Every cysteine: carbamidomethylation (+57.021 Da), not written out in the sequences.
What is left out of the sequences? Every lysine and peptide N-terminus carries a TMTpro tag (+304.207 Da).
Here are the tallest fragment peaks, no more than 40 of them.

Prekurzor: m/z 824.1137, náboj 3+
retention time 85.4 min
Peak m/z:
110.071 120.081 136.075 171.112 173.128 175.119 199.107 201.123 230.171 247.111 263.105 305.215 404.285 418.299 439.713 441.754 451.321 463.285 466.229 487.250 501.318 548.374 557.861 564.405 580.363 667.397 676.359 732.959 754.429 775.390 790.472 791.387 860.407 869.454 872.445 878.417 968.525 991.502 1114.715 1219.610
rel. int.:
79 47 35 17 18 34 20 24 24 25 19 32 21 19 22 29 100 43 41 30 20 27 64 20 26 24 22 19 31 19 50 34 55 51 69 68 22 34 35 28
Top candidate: ENGADSILDLGLVDSSEK, probability 0.99
Elemental formula: C93[13C]14H178N22[15N]4O39
Backbone bonds with an ion: 11 of 17
Protein: E3 ubiquitin-protein ligase UBR5 (UBR5, O95071)
Location: 2455-2472
Taxon: Homo sapiens
Precursor neutral mass: 2469.319 Da
Order not fixed by the main ion series: E1-A4, L8-D9, L10-L12
Peaks accounted for: tag ion at 305.215, y1 at 451.321, y2 at 580.363, y3 at 667.397, b4 at 676.359, y4 at 754.429, b5 at 791.387, b6-H2O at 860.407, y5 at 869.454, b6 at 878.417, y6 at 968.525, b7 at 991.502, b9 at 1219.610

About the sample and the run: Sample source (organism): Homo sapiens. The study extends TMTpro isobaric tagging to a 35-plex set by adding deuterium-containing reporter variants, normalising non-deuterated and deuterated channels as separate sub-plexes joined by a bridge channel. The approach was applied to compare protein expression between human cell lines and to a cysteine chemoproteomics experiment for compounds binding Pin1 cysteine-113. Proteolysis was carried out with trypsin. The fragments were produced by HCD.